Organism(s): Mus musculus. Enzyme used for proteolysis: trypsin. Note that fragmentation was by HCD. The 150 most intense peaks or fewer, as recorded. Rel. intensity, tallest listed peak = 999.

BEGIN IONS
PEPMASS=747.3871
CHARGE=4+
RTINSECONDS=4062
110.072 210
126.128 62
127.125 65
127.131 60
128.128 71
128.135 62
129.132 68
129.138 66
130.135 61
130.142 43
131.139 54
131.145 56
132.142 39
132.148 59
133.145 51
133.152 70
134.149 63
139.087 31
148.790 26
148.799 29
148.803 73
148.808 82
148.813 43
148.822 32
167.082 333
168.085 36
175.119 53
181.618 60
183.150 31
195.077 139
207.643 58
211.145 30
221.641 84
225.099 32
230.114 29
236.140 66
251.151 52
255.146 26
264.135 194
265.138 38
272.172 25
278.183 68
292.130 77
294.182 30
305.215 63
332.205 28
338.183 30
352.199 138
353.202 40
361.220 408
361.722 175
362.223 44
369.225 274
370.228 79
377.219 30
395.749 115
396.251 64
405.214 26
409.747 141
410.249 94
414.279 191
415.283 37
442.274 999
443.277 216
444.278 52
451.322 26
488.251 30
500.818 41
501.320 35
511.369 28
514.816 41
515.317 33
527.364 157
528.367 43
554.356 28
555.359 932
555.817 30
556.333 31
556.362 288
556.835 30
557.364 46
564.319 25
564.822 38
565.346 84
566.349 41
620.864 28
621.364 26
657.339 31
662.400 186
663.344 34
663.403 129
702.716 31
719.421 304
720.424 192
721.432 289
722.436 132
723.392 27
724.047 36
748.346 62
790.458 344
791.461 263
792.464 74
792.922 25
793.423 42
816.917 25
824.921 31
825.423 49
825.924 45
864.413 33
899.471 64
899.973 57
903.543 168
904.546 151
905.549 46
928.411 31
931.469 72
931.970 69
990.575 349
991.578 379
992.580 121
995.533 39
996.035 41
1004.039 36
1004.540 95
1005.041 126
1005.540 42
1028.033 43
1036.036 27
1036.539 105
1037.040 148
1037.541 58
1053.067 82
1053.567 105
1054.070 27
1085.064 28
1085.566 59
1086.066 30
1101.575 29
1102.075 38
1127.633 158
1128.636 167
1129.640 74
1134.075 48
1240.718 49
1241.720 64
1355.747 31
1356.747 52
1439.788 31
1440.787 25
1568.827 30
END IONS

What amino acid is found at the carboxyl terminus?
Arginine (R)

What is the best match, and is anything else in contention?
(tmtpro)-HLPS(ph)PPLTQEM(ox)DLHSIAGPPVPPR
Posterior probability: 99%

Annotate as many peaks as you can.
| m/z | ion |
|---|---|
| 175.119 | y1 |
| 272.172 | y2 |
| 369.225 | y3 |
| 565.346 | y5 |
| 662.400 | y6 |
| 719.421 | y7 |
| 790.458 | y8 |
| 903.543 | y9 |
| 990.575 | y10 |
| 1127.633 | y11 |
| 564.319 | y11²⁺ |
| 1240.718 | y12 |
| 620.864 | y12²⁺ |
| 1355.747 | y13 |
| 1036.036 | y19²⁺ |
| 442.274 | b1 |
| 221.641 | b1²⁺ |
| 555.359 | b2 |
| 278.183 | b2²⁺ |
| 255.146 | y2-NH3 |
| 352.199 | y3-NH3 |
| 1004.039 | y19-CH4SO²⁺ |
| 721.432 | b4-H3PO4 |
| 361.220 | b4-H3PO4²⁺ |
| 409.747 | b5-H3PO4²⁺ |
| 514.816 | b7-H3PO4²⁺ |
| 824.921 | b12-H3PO4²⁺ |
| 1085.566 | b17-H3PO4²⁺ |
| 414.279 | a1 |
| 527.364 | a2 |
| 183.150 | internal-LP-CO |
| 211.145 | internal-LP |
| 225.099 | internal-HS |
| 230.114 | internal-TQ |
| 251.151 | internal-LH |
| 294.182 | internal-PPV |
| 338.183 | internal-LHS |
| 110.072 | imm H |
| 305.215 | whole tag |
| 126.128 | tag reporter |
| 127.125 | tag reporter |
| 127.131 | tag reporter |
| 128.128 | tag reporter |
| 128.135 | tag reporter |
| 129.132 | tag reporter |
| 129.138 | tag reporter |
| 130.135 | tag reporter |
| 130.142 | tag reporter |
| 131.139 | tag reporter |
| 131.145 | tag reporter |
| 132.142 | tag reporter |
| 132.148 | tag reporter |
| 133.145 | tag reporter |
| 133.152 | tag reporter |
| 134.149 | tag reporter |
| 353.202 | y3-NH3 M+1 |
| 361.722 | b4-H3PO4²⁺ M+1 |
| 362.223 | b4-H3PO4²⁺ M+2 |
| 370.228 | y3 M+1 |
| 410.249 | b5-H3PO4²⁺ M+1 |
| 415.283 | a1 M+1 |
| 443.277 | b1 M+1 |
| 444.278 | b1 M+2 |
| 515.317 | b7-H3PO4²⁺ M+1 |
| 528.367 | a2 M+1 |
| 556.362 | b2 M+1 |
| 557.364 | b2 M+2 |
| 566.349 | y5 M+1 |
| 621.364 | y12²⁺ M+1 |
| 663.403 | y6 M+1 |
| 720.424 | y7 M+1 |
| 722.436 | b4-H3PO4 M+1 |
| 791.461 | y8 M+1 |
| 792.464 | y8 M+2 |
| 825.423 | b12-H3PO4²⁺ M+1 |
| 825.924 | b12-H3PO4²⁺ M+2 |
| 904.546 | y9 M+1 |
| 905.549 | y9 M+2 |
| 991.578 | y10 M+1 |
| 992.580 | y10 M+2 |
| 1086.066 | b17-H3PO4²⁺ M+1 |
| 1128.636 | y11 M+1 |
| 1129.640 | y11 M+2 |
| 1241.720 | y12 M+1 |

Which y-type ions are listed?
y1, y2, y3, y5, y6, y7, y8, y9, y10, y11, y12, y13 and y19.